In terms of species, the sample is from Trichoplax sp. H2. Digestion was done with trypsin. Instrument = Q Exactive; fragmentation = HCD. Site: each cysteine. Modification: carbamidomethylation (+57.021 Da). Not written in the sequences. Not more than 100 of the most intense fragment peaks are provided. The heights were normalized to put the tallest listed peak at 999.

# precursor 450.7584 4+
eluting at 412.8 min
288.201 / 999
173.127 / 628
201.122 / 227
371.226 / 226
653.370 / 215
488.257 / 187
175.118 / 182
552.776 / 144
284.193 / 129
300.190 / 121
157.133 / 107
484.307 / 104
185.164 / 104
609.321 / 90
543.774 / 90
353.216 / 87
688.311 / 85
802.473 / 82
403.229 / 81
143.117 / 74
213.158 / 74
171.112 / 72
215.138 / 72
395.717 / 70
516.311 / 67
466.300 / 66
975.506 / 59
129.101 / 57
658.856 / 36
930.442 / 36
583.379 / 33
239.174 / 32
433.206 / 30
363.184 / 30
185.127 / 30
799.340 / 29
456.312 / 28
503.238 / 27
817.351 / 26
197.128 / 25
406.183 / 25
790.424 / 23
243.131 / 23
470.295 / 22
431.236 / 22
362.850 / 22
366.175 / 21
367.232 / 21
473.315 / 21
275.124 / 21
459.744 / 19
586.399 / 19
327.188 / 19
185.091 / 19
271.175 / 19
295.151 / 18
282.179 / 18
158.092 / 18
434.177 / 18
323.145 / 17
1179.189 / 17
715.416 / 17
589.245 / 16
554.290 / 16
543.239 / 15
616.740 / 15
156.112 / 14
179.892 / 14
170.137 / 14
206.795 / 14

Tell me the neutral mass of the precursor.
M = (m/z − 1.00728) × 4 = 1799.004 Da.

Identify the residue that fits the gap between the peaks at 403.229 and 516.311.
The gap comes to 113.082. The residue that fits is leucine or isoleucine (L/I), residue mass 113.084.

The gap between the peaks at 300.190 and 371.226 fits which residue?
The separation is 71.036, consistent with alanine (A) at residue mass 71.037.

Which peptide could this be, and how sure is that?
SLVAIVIEGGAHHLDLR
Estimated probability: 0.99

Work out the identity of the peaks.
143.117  int. VA-CO
157.133  int. AI-CO
158.092  y1-NH3
171.112  int. VA
173.127  a2
175.118  y1
185.127  int. AI
185.164  int. LV-CO
201.122  b2
213.158  int. LV
215.138  int. IE-CO
243.131  int. IE
271.175  y2-NH3
275.124  int. HH
282.179  b3-H2O
284.193  int. LVA
288.201  y2
300.190  b3
323.145  int. GGAH
327.188  y5^2
353.216  b4-H2O
366.175  int. HLD
371.226  b4
395.717  y6^2
403.229  y3
431.236  y7^2
456.312  a5
459.744  y8^2
466.300  b5-H2O
484.307  b5
488.257  y9^2
516.311  y4
543.774  y10-H2O^2
552.776  y10^2
583.379  b6
609.321  y11^2
653.370  y5
658.856  y12^2
790.424  y6
975.506  y9

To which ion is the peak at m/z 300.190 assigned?
What appears at m/z 300.190 is b3, namely the first 3 residues (SLV), charge 1+.